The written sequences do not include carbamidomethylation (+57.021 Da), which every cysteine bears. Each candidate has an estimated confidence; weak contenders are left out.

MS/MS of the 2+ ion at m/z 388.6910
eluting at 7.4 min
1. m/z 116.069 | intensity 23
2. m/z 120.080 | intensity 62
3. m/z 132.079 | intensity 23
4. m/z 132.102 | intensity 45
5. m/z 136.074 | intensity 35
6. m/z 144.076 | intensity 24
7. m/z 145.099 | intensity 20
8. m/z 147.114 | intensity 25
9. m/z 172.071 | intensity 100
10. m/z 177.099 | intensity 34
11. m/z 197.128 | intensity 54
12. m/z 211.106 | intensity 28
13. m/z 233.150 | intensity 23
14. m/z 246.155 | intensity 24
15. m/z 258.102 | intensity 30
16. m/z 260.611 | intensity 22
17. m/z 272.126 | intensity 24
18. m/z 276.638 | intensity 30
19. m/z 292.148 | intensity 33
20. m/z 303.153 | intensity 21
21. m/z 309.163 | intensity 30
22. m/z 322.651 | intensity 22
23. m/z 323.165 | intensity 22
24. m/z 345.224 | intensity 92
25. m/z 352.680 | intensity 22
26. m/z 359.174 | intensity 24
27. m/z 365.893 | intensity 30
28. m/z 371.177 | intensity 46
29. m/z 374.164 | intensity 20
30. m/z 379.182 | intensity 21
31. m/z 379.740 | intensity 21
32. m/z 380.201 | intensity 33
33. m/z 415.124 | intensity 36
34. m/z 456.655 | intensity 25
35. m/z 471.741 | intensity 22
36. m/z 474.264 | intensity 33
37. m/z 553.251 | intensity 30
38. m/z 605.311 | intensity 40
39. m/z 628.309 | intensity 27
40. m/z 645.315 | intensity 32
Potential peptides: {"GNMEVAR": "98%"}
Mods: none
Formula: C30H53N11O11S
Monoisotopic mass: 775.3647 Da
Mass error: +3.6 ppm
Matched intensity: 28%
Cleavages seen: 4 of 6
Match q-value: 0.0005
Protein's organism: Homo sapiens
Order not shown by the fragments: G1-N2, A6-R7
Peak identities:
144.076 → a2
172.071 → b2
246.155 → y2
303.153 → y5²⁺
345.224 → y3
415.124 → b4-NH3
474.264 → y4
605.311 → y5

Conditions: The biological source of the sample is Homo sapiens. Conditions of this sample: strain: HepaRG; material: differentiated HepaRG cells. The protease here was trypsin. The data come from 6550 iFunnel Q-TOF LC/MS.